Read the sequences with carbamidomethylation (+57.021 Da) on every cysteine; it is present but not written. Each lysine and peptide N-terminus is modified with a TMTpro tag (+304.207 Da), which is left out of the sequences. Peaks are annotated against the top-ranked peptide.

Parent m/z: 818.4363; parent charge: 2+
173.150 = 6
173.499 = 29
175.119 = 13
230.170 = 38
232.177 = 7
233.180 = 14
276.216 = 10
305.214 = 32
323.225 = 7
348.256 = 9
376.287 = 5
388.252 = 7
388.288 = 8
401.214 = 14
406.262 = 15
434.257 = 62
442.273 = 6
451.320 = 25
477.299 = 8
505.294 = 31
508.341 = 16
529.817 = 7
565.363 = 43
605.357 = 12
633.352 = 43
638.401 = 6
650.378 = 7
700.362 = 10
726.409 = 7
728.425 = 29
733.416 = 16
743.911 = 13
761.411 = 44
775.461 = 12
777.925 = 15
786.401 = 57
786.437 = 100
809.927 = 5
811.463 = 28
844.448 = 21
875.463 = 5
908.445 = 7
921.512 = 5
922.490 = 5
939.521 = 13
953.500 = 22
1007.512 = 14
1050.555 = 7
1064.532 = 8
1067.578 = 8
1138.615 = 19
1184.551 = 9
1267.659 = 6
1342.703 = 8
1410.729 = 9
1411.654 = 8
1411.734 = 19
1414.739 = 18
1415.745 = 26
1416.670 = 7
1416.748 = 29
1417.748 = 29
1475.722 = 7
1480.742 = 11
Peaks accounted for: 451.320 [y1 +K], 508.341 [y2 +G], 565.363 [y3 +G], 728.425 [y4 +Y], 875.463 [y5 +M(+15.99)], 434.257 [b1 +E], 505.294 [b2 +A], 633.352 [b3 +Q], 761.411 [b4 +Q], 908.445 [b5 +M(+15.99)], 811.463 [y5-CH4SO], 939.521 [y6-CH4SO], 1067.578 [y7-CH4SO], 1138.615 [y8-CH4SO], 844.448 [b5-CH4SO], 1007.512 [b6-CH4SO], 1064.532 [b7-CH4SO], 406.262 [a1], 477.299 [a2], 605.357 [a3], 733.416 [a4], 786.437 [precursor-CH4SO^2], 809.927 [precursor-NH3^2], 305.214 [intact tag]
Top hit: EAQQM(+15.99)YGGK [very strong, 99%]
Mods: oxidation on M5
Formula: C58[13C]14H116N14[15N]4O22S
Calculated mass: 1634.8583 Da
Bonds covered: 8 of 8
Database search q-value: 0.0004
Observed mass: 1634.858 Da
Residues the ladder does not order: none

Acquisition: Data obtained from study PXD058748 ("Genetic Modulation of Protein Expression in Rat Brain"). Sample species: Rattus norvegicus. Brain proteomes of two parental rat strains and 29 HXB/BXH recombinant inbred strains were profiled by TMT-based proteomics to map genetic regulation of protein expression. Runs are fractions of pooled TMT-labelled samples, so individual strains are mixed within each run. Enzyme: trypsin. MS2 spectra: HCD, acquired on Orbitrap Fusion.